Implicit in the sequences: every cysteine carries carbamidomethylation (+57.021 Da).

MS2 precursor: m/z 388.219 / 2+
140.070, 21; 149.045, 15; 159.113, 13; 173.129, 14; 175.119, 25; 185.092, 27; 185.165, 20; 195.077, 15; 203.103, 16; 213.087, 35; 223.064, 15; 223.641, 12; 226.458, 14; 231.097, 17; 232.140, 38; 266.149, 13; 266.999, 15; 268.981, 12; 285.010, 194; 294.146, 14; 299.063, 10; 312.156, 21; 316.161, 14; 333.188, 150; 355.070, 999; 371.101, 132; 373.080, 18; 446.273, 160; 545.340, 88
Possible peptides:
1. ETVITGR (99%)
Chemical formula: C32H58N10O12
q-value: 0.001
Precursor neutral mass: 774.423 Da
Fragment assignments:
140.070, 21 ?; 149.045, 15 ?; 159.113, 13 ?; 173.129, 14 ?; 175.119, 25 y1; 185.092, 27 ?; 185.165, 20 ?; 195.077, 15 ?; 203.103, 16 a2; 213.087, 35 b2-H2O; 223.064, 15 ?; 223.641, 12 y4 2+; 226.458, 14 ?; 231.097, 17 b2; 232.140, 38 y2; 266.149, 13 ?; 266.999, 15 ?; 268.981, 12 ?; 285.010, 194 ?; 294.146, 14 ?; 299.063, 10 ?; 312.156, 21 b3-H2O; 316.161, 14 y3-NH3; 333.188, 150 y3; 355.070, 999 ?; 371.101, 132 ?; 373.080, 18 ?; 446.273, 160 y4; 545.340, 88 y5

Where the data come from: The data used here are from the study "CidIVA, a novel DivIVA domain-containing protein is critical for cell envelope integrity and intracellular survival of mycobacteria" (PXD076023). The study examines the function of DivIVA-domain proteins of Mycobacterium smegmatis, here the interaction partners of Msm5083 in lipid biogenesis. Anti-FLAG immunoprecipitates from a strain expressing 3XFLAG-tagged Msm5083 and from a control strain carrying the empty 3XFLAG vector, both grown 12 h, were compared in four biological replicates each. Sample conditions: organism: Mycobacterium smegmatis; material: cell lysate immunoprecipitate; treatment: anti-FLAG pull-down; time: 12 h growth. The peptides result from digestion with trypsin. Mass spectrometer orbitrap, fragmentation HCD.